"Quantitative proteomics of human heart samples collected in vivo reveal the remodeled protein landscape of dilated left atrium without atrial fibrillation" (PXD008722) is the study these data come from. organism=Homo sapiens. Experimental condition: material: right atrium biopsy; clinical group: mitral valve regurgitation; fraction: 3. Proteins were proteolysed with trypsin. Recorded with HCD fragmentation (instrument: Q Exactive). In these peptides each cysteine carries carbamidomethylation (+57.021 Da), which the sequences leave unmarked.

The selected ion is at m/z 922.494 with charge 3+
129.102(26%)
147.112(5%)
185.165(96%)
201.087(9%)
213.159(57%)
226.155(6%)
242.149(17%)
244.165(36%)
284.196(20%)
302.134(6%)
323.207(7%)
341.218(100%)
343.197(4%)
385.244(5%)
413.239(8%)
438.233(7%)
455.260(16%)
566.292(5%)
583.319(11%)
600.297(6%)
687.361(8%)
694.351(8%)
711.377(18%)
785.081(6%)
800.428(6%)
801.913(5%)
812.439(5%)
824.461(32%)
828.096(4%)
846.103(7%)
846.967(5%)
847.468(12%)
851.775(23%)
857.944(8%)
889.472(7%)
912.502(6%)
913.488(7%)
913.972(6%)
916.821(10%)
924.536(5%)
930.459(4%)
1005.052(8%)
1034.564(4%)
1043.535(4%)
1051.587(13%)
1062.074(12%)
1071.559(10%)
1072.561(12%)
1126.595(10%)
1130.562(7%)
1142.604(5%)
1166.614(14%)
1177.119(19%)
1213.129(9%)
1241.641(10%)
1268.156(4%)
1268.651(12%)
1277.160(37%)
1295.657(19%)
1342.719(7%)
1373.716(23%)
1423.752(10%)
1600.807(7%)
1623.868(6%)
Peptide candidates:
1) VIAETENGKTVTVKEDQVLQQNPPK (confident)
Elemental formula: C119H201N33O42 | Calculated monoisotopic mass: 2764.4607 Da | Explained intensity: 85% | Source protein: Myosin-6 (MYH6, P13533) | Protein positions: 59-83 | Taxon: Homo sapiens | Measured neutral mass: 2764.460 Da | Residues the ladder does not order: G8-K9, T12-V13, Q17-V18
Annotation:
341.218,y3
185.165,a2
213.159,b2
1277.160,y23++
244.165,y2
824.461,y7
129.102,y1-H2O
851.775,y23+++
284.196,b3
1177.119,y21++
1295.657,y11
711.377,y6
242.149,internal-LQ
455.260,y4
1166.614,y10
1051.587,y9
1268.651,y23-NH3++
1062.074,y19++
583.319,y5
916.821,parent-NH3+++
1423.752,y12
1241.641,y22++
1126.595,y20++
1213.129,b22++
201.087,internal-AE
1005.052,y18++
413.239,b4
694.351,y6-NH3
857.944,b16++
438.233,y4-NH3
1342.719,b13
323.207,y3-H2O
889.472,y24+++
226.155,y2-H2O
912.502,y16++
302.134,internal-AET
1623.868,y14
800.428,b15++
147.112,y1
1142.604,b11
566.292,y5-NH3
812.439,y14++
385.244,a4
1034.564,y9-NH3
1043.535,b10
1268.156,y23-H2O++
828.096,y22+++